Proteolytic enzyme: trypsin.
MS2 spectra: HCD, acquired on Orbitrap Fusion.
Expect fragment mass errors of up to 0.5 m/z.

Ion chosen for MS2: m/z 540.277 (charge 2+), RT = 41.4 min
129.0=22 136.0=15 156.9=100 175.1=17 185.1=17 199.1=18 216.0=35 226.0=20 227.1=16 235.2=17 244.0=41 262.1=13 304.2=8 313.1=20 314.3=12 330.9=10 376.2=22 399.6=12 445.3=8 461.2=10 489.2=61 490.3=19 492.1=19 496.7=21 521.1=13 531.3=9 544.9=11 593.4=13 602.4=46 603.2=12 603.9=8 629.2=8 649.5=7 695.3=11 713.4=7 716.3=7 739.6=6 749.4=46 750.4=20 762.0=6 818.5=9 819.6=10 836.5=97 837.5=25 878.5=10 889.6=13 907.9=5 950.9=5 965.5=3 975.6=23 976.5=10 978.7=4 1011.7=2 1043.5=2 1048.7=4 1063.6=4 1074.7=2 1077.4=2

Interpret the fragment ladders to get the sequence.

The precursor m/z of 540.277 at charge 2+ translates to a neutral mass of 1078.539 Da.

y series, C-terminal end first, starting from the mass of water plus a proton (19.018):
y1 175.1: +156.1 = R
y2 262.1: +87.0 = S
y3 376.2: +114.1 = N
y4 489.2: +113.0 = L/I
y5 602.4: +113.2 = L/I
y6 749.4: +147.0 = F
y7 836.5: +87.1 = S
y8 965.5: +129.0 = E
What remains between the final y ion and the whole peptide (MH+)? 114.0 = N

So the match is NESFLLNSR, and its mass works out to 1078.541 Da. The masses do not tell L from I, so that choice is not read from the ladders.

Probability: 99%
Peak assignments:
- 175.1: y1
- 262.1: y2
- 376.2: y3
- 489.2: y4
- 602.4: y5
- 749.4: y6
- 836.5: y7
- 965.5: y8
- 244.0: b2
- 226.0: b2-18
- 313.1: b3-18
- 216.0: a2
- 531.3: p-18^2+
- 490.3: y4 M+1
- 603.2: y5 M+1
- 750.4: y6 M+1
- 837.5: y7 M+1